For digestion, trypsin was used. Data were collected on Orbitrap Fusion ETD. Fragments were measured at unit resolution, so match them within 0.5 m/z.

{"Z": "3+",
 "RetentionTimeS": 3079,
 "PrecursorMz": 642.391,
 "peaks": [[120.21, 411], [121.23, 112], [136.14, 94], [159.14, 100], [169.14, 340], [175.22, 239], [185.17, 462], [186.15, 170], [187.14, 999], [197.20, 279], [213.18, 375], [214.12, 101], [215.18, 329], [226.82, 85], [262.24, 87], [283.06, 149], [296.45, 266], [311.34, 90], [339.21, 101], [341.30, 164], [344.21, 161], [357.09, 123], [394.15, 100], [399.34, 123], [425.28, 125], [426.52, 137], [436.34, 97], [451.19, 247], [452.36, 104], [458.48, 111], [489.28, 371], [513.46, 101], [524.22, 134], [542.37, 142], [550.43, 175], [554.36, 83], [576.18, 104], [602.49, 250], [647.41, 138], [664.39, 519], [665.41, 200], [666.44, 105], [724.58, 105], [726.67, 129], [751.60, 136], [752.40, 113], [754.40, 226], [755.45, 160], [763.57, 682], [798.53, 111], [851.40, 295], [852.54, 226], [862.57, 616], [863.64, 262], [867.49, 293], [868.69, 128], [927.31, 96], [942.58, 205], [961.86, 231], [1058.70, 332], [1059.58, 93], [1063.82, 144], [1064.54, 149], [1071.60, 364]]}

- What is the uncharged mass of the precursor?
  The expression (m/z − 1.00728) × 3 evaluates to 1924.151 Da.

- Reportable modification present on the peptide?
  No modification to report.

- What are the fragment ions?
  175.22 y1 +R; 451.19 y3 +LY; 550.43 y4 +V; 664.39 y5 +N; 763.57 y6 +V; 862.57 y7 +V; 1058.70 y9 +PV; 213.18 b2 +LV; 754.40 b7; 867.49 b8 +I; 1063.82 b10 +PV; 647.41 y5-NH3; 185.17 a2; 136.14 immonium Y; 452.36 y3 M+1; 665.41 y5 M+1; 863.64 y7 M+1; 1059.58 y9 M+1

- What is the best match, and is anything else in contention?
  1. LVNGKIEIPVVVNVLYR (confidence 0.99)

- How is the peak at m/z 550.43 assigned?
  Assignment for m/z 550.43: y4, i.e. the last 4 residues (VLYR), charge 1+.

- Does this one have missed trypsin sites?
  Yes; the enzyme missed 1, after K5.

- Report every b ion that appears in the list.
  b2, b7, b8 and b10.

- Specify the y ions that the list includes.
  y1, y3, y4, y5, y6, y7 and y9.